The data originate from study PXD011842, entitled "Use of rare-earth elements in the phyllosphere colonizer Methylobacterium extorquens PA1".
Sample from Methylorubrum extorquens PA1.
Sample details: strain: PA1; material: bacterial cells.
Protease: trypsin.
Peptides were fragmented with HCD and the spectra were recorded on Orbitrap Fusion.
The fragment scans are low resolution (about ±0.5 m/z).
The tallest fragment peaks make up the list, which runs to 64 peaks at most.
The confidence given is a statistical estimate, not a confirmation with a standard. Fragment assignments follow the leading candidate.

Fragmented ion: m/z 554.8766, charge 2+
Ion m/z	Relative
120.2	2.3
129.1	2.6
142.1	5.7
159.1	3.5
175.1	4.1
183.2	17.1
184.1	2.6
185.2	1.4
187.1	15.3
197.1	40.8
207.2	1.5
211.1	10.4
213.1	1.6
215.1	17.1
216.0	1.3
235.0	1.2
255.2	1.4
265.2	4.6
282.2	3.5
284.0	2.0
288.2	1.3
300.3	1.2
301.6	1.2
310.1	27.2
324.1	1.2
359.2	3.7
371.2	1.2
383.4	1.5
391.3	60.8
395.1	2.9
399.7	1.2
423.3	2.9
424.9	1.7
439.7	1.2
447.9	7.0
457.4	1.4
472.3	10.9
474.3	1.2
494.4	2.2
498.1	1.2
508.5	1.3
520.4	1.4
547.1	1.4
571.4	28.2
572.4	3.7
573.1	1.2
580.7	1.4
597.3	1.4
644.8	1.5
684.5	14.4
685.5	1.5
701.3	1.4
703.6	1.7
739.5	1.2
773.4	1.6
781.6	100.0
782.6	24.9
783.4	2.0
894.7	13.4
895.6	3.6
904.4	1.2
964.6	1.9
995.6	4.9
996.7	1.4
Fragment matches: 175.1 y1, 359.2 y3, 472.3 y4, 571.4 y5, 684.5 y6, 781.6 y7, 391.3 y7++, 894.7 y8, 447.9 y8++, 995.6 y9, 215.1 b2, 197.1 b2-H2O, 310.1 b3-H2O, 187.1 a2, 572.4 y5 iso1, 685.5 y6 iso1, 782.6 y7 iso1, 895.6 y8 iso1, 996.7 y9 iso1
Ranked matches:
* ITLPIVLALR 0.99
Formula: C53H97N13O12; Mass error: +0.6 ppm; Explained intensity: 78%; Residues whose order the peaks leave open: A8-L9